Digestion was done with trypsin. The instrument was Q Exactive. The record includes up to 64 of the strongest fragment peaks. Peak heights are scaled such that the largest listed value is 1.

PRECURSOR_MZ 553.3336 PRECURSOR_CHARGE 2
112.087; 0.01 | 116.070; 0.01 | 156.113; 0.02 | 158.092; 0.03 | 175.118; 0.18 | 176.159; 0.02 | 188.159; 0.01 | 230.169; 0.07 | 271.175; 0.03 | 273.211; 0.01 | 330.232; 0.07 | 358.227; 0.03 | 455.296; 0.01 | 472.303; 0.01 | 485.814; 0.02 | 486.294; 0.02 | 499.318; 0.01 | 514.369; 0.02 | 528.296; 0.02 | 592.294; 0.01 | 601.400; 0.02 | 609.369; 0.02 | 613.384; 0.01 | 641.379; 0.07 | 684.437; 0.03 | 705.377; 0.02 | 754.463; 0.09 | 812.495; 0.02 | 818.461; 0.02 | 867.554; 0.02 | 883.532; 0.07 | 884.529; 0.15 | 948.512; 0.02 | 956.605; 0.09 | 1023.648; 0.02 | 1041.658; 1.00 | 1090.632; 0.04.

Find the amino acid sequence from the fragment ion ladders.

The precursor has m/z 553.3336 and charge 2+, which gives a neutral mass of 1104.653 Da.

y-ion ladder, read starting at the C-terminus, from H2O plus a proton (19.018):
y1 175.118: +156.100 = R
y(n) 514.369: +339.251 = a gap, left open
y(n) 601.400: +87.031 = S
The whole peptide (MH+) lies 504.26 above the last y ion, matching possibly M(+15.99) + Q, after taking off the terminal +229.16 (order not shown)

b-ion series, N-terminus onward, starting at 1.007 (a proton):
b1 358.227: +357.220 = Q with the terminal +229.16
b3 592.294: +234.067 = possibly M(+15.99) + S (order not shown)
b4 705.377: +113.083 = L/I
b5 818.461: +113.084 = L/I
End of the b ladder to MH+ - H2O: 269.19 = possibly L/I + R (order not shown)

Across the two ladders, b 358.227 to the complement of y 601.400: 147.04 = M(+15.99)
Across the two ladders, b 818.461 to the complement of y 175.118: 113.09 = L/I

It matches (tmt)-QM(ox)SLLLR, which is 1104.653 Da by calculation. The mass differences alone cannot distinguish L from I.

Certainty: confident
Ion assignments:
mz,ion
112.087,immonium R-17
158.092,y1-17
175.118,y1
230.169,cleaved tag
271.175,y2-17
330.232,a1
358.227,b1
514.369,y4
528.296,b3-64
592.294,b3
601.400,y5
641.379,b4-64
684.437,y6-64
705.377,b4
754.463,b5-64
818.461,b5